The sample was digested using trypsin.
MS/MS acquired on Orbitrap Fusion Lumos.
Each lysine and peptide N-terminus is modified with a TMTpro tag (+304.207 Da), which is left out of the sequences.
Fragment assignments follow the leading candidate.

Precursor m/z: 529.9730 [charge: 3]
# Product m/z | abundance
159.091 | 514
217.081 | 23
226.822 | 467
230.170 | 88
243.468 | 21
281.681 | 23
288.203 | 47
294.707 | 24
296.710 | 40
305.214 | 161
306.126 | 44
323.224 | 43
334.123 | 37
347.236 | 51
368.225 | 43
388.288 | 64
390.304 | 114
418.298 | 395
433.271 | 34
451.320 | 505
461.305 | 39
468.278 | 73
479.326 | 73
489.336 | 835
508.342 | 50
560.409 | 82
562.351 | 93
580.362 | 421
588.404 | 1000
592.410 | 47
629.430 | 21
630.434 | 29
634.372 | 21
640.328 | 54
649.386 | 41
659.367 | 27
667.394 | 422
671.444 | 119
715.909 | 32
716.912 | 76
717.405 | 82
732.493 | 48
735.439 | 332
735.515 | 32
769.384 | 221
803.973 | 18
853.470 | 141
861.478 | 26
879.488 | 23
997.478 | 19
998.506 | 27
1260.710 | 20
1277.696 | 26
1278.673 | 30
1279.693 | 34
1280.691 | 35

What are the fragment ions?
451.32 [y1], 580.36 [y2], 667.39 [y3], 853.47 [y4], 418.30 [b1], 489.34 [b2], 588.40 [b3], 735.44 [b4], 562.35 [y2-H2O], 281.68 [y2-H2O++], 649.39 [y3-H2O], 671.44 [b4-CH4SO], 390.30 [a1], 560.41 [a3], 217.08 [int SE], 306.13 [int M(ox)W-CO], 334.12 [int M(ox)W], 159.09 [immonium W], 305.21 [tag ion]

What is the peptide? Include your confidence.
{"IAVM(ox)WSEK": 0.99}

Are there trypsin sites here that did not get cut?
It has none.